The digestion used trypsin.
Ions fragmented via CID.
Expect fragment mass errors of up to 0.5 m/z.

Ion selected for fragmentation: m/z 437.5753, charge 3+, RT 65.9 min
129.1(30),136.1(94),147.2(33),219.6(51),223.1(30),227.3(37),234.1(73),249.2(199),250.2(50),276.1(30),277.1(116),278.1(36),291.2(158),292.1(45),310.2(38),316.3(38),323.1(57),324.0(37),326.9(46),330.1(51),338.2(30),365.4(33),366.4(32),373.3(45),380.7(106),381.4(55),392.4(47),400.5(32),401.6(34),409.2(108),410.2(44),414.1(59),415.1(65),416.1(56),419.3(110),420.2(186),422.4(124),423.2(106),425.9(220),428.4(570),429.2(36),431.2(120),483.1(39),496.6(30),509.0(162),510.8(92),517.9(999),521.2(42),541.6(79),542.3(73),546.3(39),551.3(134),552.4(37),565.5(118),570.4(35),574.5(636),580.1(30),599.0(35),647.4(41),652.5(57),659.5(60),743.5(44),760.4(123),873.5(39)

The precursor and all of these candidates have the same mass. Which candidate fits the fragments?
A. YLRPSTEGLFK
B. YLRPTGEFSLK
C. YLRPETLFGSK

Candidate C, YLRPETLFGSK.

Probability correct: 0.99
Interpreted peaks: 129.1 -> y1-H2O | 136.1 -> imm Y | 147.2 -> y1 | 234.1 -> y2 | 249.2 -> a2 | 277.1 -> b2 | 291.2 -> y3 | 330.1 -> b5++ | 380.7 -> b6++ | 420.2 -> y4-H2O | 428.4 -> b7-H2O++ | 509.0 -> y9-H2O++ | 510.8 -> b8++ | 517.9 -> y9++ | 551.3 -> y5 | 552.4 -> y5 isotope | 565.5 -> y10-H2O++ | 574.5 -> y10++ | 659.5 -> b5 | 760.4 -> b6 | 873.5 -> b7